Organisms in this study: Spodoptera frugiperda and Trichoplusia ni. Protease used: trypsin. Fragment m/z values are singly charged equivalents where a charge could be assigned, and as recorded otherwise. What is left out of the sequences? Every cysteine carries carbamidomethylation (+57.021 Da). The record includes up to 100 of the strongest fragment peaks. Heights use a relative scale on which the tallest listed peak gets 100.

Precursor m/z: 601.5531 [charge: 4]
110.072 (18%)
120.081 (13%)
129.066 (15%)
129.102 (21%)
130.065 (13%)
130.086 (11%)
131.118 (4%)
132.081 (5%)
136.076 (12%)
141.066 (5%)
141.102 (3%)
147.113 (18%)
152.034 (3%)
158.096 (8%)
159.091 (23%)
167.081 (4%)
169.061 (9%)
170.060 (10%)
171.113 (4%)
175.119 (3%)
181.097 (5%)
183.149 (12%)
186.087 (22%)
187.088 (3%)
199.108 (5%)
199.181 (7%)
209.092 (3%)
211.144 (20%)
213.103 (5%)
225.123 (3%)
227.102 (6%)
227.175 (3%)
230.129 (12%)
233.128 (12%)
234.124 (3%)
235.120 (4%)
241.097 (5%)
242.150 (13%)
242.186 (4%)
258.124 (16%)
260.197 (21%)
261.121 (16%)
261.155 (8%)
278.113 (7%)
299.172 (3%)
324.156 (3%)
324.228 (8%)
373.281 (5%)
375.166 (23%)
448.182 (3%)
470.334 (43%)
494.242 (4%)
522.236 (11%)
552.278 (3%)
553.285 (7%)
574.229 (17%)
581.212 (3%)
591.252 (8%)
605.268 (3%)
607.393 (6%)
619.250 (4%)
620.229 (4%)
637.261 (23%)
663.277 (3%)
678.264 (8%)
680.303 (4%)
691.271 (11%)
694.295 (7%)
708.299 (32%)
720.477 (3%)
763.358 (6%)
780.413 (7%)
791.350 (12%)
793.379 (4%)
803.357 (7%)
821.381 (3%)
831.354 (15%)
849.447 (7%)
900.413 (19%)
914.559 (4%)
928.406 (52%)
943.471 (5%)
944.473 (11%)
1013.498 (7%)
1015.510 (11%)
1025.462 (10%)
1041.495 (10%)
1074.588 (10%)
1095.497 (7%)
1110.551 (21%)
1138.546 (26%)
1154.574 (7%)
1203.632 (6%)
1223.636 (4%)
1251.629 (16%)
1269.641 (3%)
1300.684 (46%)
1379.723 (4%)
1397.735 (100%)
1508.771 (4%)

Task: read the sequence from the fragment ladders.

The uncharged mass of the precursor at m/z 601.5531 (4+) is 2402.183 Da.

y series from the C-terminal end, starting value H2O + H+ (19.018):
y1 147.113: +128.095 = K
y2 260.197: +113.084 = L/I
y3 373.281: +113.084 = L/I
y4 470.334: +97.053 = P
y5 607.393: +137.059 = H
y6 720.477: +113.084 = L/I
y8 914.559: +194.082 = a gap, perhaps G + H
y9 1074.588: +160.029 = C(+57.02)
y10 1203.632: +129.044 = E
y11 1300.684: +97.052 = P
y12 1397.735: +97.051 = P
MH+ minus the last y ion: 1005.46 = a gap that this step does not resolve

b ions read from the N-terminal end; the starting point is a proton (1.007):
b2 261.121: +260.114 = a gap, perhaps L/I + M(+15.99), or P + Y
b3 375.166: +114.045 = N
b4 522.236: +147.070 = F
b5 637.261: +115.025 = D
b6 708.299: +71.038 = A
b7 821.381: +113.082 = L/I

Between the cleavages of b 821.381 and y 1397.735, by the precursor mass: 185.08 = a gap, perhaps A + N, or G + Q

Reading, N- to C-terminus: {260.114}NFDAL{185.08}PPEC{194.082}LHPLLK (unresolved stretches are given as masses). I and L are not distinguished.

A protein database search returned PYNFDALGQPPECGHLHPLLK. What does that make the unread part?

The gap of 260.114 is PY, calculated 260.116.
The gap of 185.08 is GQ, calculated 185.080.
The gap of 194.082 is GH, calculated 194.080.
Calculated mass 2402.184 Da; observed 2402.183 Da.

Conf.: secure, 99%
Peaks accounted for: 110.072 = Imm-H; 120.081 = Imm-F; 129.102 = y1-H2O; 130.086 = y1-NH3; 136.076 = Imm-Y; 147.113 = y1; 171.113 = internal LG; 183.149 = internal PL-CO; 186.087 = internal GQ; 187.088 = internal GQ+i; 199.108 = internal PE-CO; 199.181 = internal LL-CO; 209.092 = internal PE-H2O; 211.144 = internal PL; 227.102 = internal PE; 227.175 = internal LL; 233.128 = a2; 235.120 = internal HP; 242.150 = internal ALG; 242.186 = y2-H2O; 260.197 = y2; 261.121 = b2; 278.113 = internal YN; 299.172 = internal LGQ; 324.156 = internal PPE; 324.228 = internal PLL; 373.281 = y3; 375.166 = b3; 448.182 = internal NFDA; 470.334 = y4; 494.242 = a4; 522.236 = b4; 581.212 = internal PECGH; 607.393 = y5; 619.250 = b5-H2O; 620.229 = b5-NH3; 637.261 = b5; 678.264 = internal PPECGH; 680.303 = a6; 691.271 = b6-NH3; 694.295 = internal PECGHL; 708.299 = b6; 720.477 = y6; 821.381 = b7; 914.559 = y8; 1074.588 = y9; 1203.632 = y10; 1300.684 = y11; 1379.723 = y12-H2O; 1397.735 = y12; 1508.771 = y13-NH3